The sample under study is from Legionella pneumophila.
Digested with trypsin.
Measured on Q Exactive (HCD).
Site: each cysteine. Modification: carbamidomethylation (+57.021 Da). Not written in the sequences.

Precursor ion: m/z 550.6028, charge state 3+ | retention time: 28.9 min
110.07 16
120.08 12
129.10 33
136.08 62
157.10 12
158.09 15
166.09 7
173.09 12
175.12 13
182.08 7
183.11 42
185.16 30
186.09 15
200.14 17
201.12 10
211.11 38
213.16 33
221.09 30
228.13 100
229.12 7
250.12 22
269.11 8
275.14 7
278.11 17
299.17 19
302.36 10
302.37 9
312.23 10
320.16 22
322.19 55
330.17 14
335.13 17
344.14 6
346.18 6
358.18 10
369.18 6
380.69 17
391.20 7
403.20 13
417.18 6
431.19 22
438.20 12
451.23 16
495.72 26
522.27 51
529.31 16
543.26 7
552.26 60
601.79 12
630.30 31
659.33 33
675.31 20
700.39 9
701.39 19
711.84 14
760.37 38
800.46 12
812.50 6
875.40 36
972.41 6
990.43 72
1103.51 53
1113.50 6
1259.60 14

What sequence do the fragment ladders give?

Given a precursor m/z of 550.6028 and a charge of 3+, the neutral mass equals 1648.787 Da.

y series from the C-terminal end, starting value H2O + H+ (19.018):
y1 175.12: +156.10 = R
y2 322.19: +147.07 = F
y3 451.23: +129.04 = E
y4 522.27: +71.04 = A
y5 659.33: +137.06 = H
y6 760.37: +101.04 = T
y7 875.40: +115.03 = D
y8 990.43: +115.03 = D
y9 1103.51: +113.08 = L/I
y(n) 1259.60: +156.09 = a mass that would fit R, or G + V
Intact peptide (MH+) less the final y ion: 390.19 = an open gap

From the N-terminus, the b series, with one proton (1.007) as its origin:
b2 228.13: +227.12 = a mass that would fit A + R, or L/I + N, or Q + V
b3 391.20: +163.07 = Y

These steps get as far as {227.12}Y{156.09}LDDTHAEFR, leaving the gaps open. L = Leu or Ile.

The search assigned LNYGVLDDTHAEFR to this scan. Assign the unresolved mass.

227.12: LN, 227.127 by calculation
156.09: GV, 156.090 by calculation
Whole peptide: calculated 1648.785 Da, measured 1648.787.

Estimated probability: 0.99
Peak labels: y1 = 175.12, y2 = 322.19, y3 = 451.23, y4 = 522.27, y5 = 659.33, y5^2+ = 330.17, y6 = 760.37, y6^2+ = 380.69, y7 = 875.40, y7^2+ = 438.20, y8 = 990.43, y8^2+ = 495.72, y9 = 1103.51, y9^2+ = 552.26, y10^2+ = 601.79, y11 = 1259.60, y11^2+ = 630.30, y12^2+ = 711.84, b2 = 228.13, b3 = 391.20, y1-NH3 = 158.09, y8-H2O = 972.41, y9-H2O^2+ = 543.26, b2-NH3 = 211.11, b4-NH3 = 431.19, a2 = 200.14, int GV-CO = 129.10, int GV = 157.10, int VL-CO = 185.16, int LD-CO = 201.12, int VL = 213.16, int YG = 221.09, int LD = 229.12, int NY-CO = 250.12, int NY = 278.11, int YGV = 320.16, int NYG = 335.13, int LDD = 344.14, H immonium = 110.07, F immonium = 120.08, Y immonium = 136.08